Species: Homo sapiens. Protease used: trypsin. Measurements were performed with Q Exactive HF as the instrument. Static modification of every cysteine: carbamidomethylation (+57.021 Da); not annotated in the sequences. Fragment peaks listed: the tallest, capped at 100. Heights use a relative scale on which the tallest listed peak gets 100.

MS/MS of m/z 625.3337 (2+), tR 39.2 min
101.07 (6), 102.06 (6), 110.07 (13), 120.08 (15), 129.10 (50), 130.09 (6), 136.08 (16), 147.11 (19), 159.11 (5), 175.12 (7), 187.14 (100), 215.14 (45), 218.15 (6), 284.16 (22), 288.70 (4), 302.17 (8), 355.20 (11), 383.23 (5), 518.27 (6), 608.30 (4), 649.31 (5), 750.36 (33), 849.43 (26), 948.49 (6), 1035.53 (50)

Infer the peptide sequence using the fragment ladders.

A precursor at m/z 625.3337 with charge 2+ means a neutral mass of 1248.653 Da.

y ions read from the C-terminal end; the starting point is water plus a proton (19.018):
y1 147.11: +128.09 = K
y2 218.15: +71.04 = A
y3 355.20: +137.05 = H
y4 518.27: +163.07 = Y
y5 649.31: +131.04 = M
y6 750.36: +101.05 = T
y7 849.43: +99.07 = V
y8 948.49: +99.06 = V
y9 1035.53: +87.04 = S
Remainder from the last y ion to MH+: 214.13 = a gap (could be L/I + T, in either order)

Starting from a proton (1.007), the b series reads from the N-terminus:
b2 215.14: +214.13 = a gap (could be L/I + T, in either order)
b3 302.17: +87.03 = S

Partial sequence: <gap 214.13>SVVTMYHAK.

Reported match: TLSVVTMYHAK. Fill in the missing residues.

TL weighs 214.132, for the gap of 214.13.
Total: 1248.654 Da calculated, 1248.653 Da from the precursor.

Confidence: 99%
Labelled peaks: 147.11 is y1; 218.15 is y2; 355.20 is y3; 518.27 is y4; 649.31 is y5; 750.36 is y6; 849.43 is y7; 948.49 is y8; 1035.53 is y9; 215.14 is b2; 302.17 is b3; 129.10 is y1-H2O; 130.09 is y1-NH3; 284.16 is b3-H2O; 383.23 is b4-H2O; 187.14 is a2; 110.07 is imm(H); 136.08 is imm(Y)